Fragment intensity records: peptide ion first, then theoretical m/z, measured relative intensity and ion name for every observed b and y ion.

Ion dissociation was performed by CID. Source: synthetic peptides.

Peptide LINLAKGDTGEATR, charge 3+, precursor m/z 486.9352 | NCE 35
174.1055 1 y3^2
175.1190 1 y1
227.1754 9 b2
267.1375 1 y5^2
276.1666 1 y2
317.6614 1 y6^2
327.2209 1 b6^2
341.2183 3 b3
347.2037 2 y3
375.1748 1 y7^2
403.6856 1 y8^2
413.2451 2 b8^2
454.3024 3 b4
463.7689 1 b9^2
467.7331 2 y9^2
492.2797 1 b10^2
503.2516 10 y10^2
525.3395 1 b5
533.2678 2 y5
556.8010 2 b11^2
559.7936 8 y11^2
592.3195 1 b12^2
616.8151 100 y12^2
634.3155 1 y6
653.4344 1 b6
673.3572 18 y13^2
710.4559 1 b7
806.3639 1 y8
825.4828 1 b8
926.5306 1 b9
934.4589 1 y9
983.5520 1 b10
1005.4960 1 y10

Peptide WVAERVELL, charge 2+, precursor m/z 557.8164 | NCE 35
245.1860 29 y2
286.1550 29 b2
315.2027 1 y5^2
357.1921 8 b3
371.2057 1 b6^2
374.2286 3 y3
379.7240 1 y6^2
415.2425 1 y7^2
435.7271 12 b7^2
464.7767 2 y8^2
473.2970 7 y4
486.2347 4 b4
492.2691 78 b8^2
629.3981 6 y5
642.3358 2 b5
741.4042 7 b6
758.4407 12 y6
829.4778 100 y7
870.4468 32 b7
928.5462 2 y8
983.5309 12 b8

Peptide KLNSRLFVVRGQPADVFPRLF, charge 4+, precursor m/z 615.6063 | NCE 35
218.1394 1 y3^2
222.1343 1 b4^2
238.1537 1 b6^3
242.1863 1 b2
266.6657 1 y4^2
279.1703 1 y2
287.1765 1 b7^3
300.1848 1 b5^2
320.1993 1 b8^3
340.2000 1 y5^2
356.2292 1 b3
356.7269 1 b6^2
389.7342 1 y6^2
405.2558 1 b10^3
424.2629 1 b11^3
430.2610 1 b7^2
435.2714 1 y3
443.2613 1 b4
447.2476 1 y7^2
466.9491 1 b12^3
479.7953 1 b8^2
482.7662 1 y8^2
499.3000 2 b13^3
501.2806 1 y13^3
529.3295 1 b9^2
531.2925 1 y9^2
532.3242 24 y4
534.3035 1 y14^3
583.3262 1 y15^3
594.3442 6 b16^3
595.3218 1 y10^2
599.3624 1 b5
607.3800 3 b10^2
623.8326 1 y11^2
635.8907 1 b11^2
643.3670 2 b17^3
679.3926 11 y5
699.9200 4 b12^2
701.8831 2 y12^2
702.0653 2 y18^3
748.4464 1 b13^2
751.4174 1 y13^2
765.4464 2 b20^3
778.4610 100 y6
783.9650 3 b14^2
800.9515 2 y14^2
841.4785 20 b15^2
859.5148 1 b7
874.4858 1 y15^2
891.0127 18 b16^2
893.4880 9 y7
931.0278 1 y16^2
958.5833 1 b8
964.5251 2 y8
964.5469 2 b17^2
1052.5944 1 y18^2
1057.6517 1 b9
1061.5779 1 y9
1091.1238 1 b19^2
1189.6365 1 y10
1213.7528 1 b10
1246.6578 1 y11
1270.7743 1 b11
1398.8329 1 b12
1402.7590 1 y12

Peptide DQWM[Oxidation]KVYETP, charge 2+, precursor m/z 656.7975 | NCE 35
217.1183 11 y2
244.0928 5 b2
346.1609 3 y3
353.1549 1 b5^2
430.1721 2 b3
442.2151 1 y7^2
484.2207 3 b7^2
509.2242 10 y4
535.2548 6 y8^2
548.7421 9 b8^2
577.2075 10 b4
599.2659 100 b9^2
599.2841 100 y9^2
608.2926 5 y5
705.3025 7 b5
736.3876 8 y6
804.3709 25 b6
883.4230 17 y7
967.4342 18 b7
1069.5023 15 y8
1096.4768 38 b8
1197.5245 73 b9
1197.5609 73 y9

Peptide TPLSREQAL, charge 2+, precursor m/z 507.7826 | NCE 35
199.1077 10 b2
203.1390 15 y2
278.1661 1 b5^2
312.1918 16 b3
331.1976 2 y3
342.6874 3 b6^2
352.1903 1 y6^2
399.2238 7 b4
406.7167 29 b7^2
408.7323 26 y7^2
442.2352 77 b8^2
457.2587 100 y8^2
460.2402 3 y4
555.3250 9 b5
616.3413 11 y5
684.3675 7 b6
703.3734 47 y6
812.4261 27 b7
816.4574 37 y7
883.4632 8 b8
913.5101 3 y8

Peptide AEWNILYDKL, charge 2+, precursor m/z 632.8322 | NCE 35
201.0870 9 b2
260.1969 15 y2
326.1892 1 y5^2
375.2238 29 y3
387.1663 9 b3
501.2092 17 b4
532.7924 68 y8^2
538.2871 89 y4
567.2849 29 b9^2
597.3137 38 y9^2
614.2933 100 b5
651.3712 82 y5
727.3774 83 b6
764.4553 24 y6
878.4982 33 y7
890.4407 35 b7
1005.4677 30 b8
1064.5775 59 y8
1133.5626 29 b9
1193.6201 1 y9

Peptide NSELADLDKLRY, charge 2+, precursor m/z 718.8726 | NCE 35
202.0822 3 b2
331.1248 32 b3
338.1823 19 y2
404.2398 3 y6^2
444.2089 13 b4
451.2664 21 y3
461.7533 6 y7^2
497.2718 16 y8^2
515.2460 7 b5
550.2852 1 b10^2
553.8138 39 y9^2
579.3613 82 y4
618.3351 38 y10^2
628.3357 47 b11^2
630.2729 13 b6
661.8512 37 y11^2
694.3882 40 y5
743.3570 5 b7
807.4723 64 y6
858.3840 12 b8
922.4993 77 y7
986.4789 2 b9
993.5364 100 y8
1099.5630 10 b10
1106.6205 41 y9
1235.6631 9 y10
1255.6641 1 b11
1322.6951 1 y11